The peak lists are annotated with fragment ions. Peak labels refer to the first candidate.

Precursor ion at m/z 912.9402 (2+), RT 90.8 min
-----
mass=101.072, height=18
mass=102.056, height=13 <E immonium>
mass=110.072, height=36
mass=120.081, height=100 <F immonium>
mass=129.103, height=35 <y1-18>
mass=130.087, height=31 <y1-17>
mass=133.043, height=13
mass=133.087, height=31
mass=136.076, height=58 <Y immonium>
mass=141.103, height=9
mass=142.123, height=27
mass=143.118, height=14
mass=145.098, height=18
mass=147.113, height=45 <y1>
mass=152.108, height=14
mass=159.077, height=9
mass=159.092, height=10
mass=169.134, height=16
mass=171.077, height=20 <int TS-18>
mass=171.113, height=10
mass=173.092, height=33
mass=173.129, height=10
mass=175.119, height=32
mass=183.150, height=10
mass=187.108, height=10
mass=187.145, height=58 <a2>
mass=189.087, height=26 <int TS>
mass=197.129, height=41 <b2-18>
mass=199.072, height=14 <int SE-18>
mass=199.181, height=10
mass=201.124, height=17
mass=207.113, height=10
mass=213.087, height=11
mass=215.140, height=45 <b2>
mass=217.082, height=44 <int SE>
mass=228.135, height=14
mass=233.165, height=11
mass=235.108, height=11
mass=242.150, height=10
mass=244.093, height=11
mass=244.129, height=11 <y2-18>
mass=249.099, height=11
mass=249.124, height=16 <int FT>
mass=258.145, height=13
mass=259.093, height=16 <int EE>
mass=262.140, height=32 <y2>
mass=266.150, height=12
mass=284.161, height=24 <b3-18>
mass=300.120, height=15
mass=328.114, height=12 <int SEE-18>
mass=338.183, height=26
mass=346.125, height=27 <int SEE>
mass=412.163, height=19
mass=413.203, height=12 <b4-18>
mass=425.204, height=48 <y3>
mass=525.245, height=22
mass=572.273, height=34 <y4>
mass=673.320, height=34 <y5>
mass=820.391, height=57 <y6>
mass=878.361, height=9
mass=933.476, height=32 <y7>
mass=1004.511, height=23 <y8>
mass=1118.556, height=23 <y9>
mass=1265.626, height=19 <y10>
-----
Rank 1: LTSEEFNAIFTFYDK
ID confidence: 0.99
Chemical formula: C86H121N17O27; Mass error: +2.2 ppm; Backbone bonds with an ion: 11 of 14; Precursor neutral mass: 1823.866 Da

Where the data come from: The sample under study is from Homo sapiens. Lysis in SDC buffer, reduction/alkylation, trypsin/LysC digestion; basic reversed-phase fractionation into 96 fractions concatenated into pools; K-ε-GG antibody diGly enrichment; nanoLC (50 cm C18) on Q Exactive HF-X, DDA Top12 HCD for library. Experimental condition: strain: U2OS; material: cells; treatment: MG132 (proteasome inhibitor); dose: 10 µM; time: 4 h; medium: DMEM with 10% fetal bovine serum; extract: diGly (K-ε-GG) antibody enrichment; fraction: pool P1. The enzyme used for digestion was trypsin. The data were collected using HCD fragmentation.